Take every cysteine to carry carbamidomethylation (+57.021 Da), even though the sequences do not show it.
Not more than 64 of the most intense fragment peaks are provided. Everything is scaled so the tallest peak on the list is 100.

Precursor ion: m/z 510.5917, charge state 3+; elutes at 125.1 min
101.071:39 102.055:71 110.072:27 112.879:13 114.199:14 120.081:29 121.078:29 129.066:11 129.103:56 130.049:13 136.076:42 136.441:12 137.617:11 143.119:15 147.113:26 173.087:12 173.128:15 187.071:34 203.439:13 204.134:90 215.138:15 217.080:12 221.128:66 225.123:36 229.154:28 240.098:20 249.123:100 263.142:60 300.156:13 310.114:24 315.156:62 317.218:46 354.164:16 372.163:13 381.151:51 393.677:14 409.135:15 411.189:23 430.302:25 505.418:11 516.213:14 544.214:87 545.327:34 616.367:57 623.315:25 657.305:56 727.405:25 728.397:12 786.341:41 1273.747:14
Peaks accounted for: y2+ 204.134 | b5+ 544.214 | imm. E 102.055 | y6+ 616.367 | b6+ 657.305 | y1-H2O+ 129.103 | b4+ 381.151 | y3+ 317.218 | imm. Y 136.076 | b7+ 786.341 | imm. Q 101.071 | y5+ 545.327 | int. AD 187.071 | imm. H 110.072 | y1+ 147.113 | y4+ 430.302 | b3+ 310.114 | b7++ 393.677 | int. HAY 372.163 | int. ADL 300.156
Best hit: DGHAYLEQADLLGK (confident, 99%)
PTMs: none
Calculated mass: 1528.7522 Da
Mass error: +0.7 ppm
Bonds covered: 11 of 13
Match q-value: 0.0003
Observed mass: 1528.753 Da
Stretches of unproven order: D1-H3

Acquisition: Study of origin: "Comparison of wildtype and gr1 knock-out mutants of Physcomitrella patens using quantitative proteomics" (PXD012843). This one is from Physcomitrium patens. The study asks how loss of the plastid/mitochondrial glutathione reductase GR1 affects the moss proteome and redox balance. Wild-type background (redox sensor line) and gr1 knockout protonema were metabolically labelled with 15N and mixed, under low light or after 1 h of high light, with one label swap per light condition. 15N metabolic labelling of protonema, mill homogenisation, SDS extraction, FASP tryptic digestion; nanoLC C18 50 cm gradient on Q Exactive Plus, positive mode, top-12 HCD data-dependent acquisition. Experimental condition: material: protonema; treatment: high light; time: 1 h; mixed genotypes: wild type background (plastid roGFP2 sensor line) and gr1 knockout. The digest was prepared with trypsin. Fragmentation method: HCD.